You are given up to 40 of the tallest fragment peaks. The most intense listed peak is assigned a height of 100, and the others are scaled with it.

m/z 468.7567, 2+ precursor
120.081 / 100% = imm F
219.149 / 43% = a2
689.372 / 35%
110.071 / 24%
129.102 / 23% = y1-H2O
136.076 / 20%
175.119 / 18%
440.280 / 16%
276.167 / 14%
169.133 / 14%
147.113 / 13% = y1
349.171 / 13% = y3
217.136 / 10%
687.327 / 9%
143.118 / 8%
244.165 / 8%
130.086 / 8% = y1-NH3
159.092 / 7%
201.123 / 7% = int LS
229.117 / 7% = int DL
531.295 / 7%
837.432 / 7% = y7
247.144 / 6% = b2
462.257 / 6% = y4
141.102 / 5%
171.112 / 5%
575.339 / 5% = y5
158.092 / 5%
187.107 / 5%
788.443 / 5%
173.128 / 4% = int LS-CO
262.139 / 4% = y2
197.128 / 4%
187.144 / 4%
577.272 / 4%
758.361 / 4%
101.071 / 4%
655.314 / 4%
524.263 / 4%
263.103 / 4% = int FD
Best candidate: VFDLLSDK
Confidence: very strong
Formula: C43H69N9O14; Calculated monoisotopic mass: 935.4964 Da; Precursor error: +2.6 ppm; Intensity explained: 51%; Cleavages seen: 7 of 7; Protein: Kinesin-like protein Klp10A (Klp10A, Q960Z0)

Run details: The analysed material came from Drosophila melanogaster. The enzyme used for digestion was trypsin. Instrument = Q Exactive; fragmentation = HCD.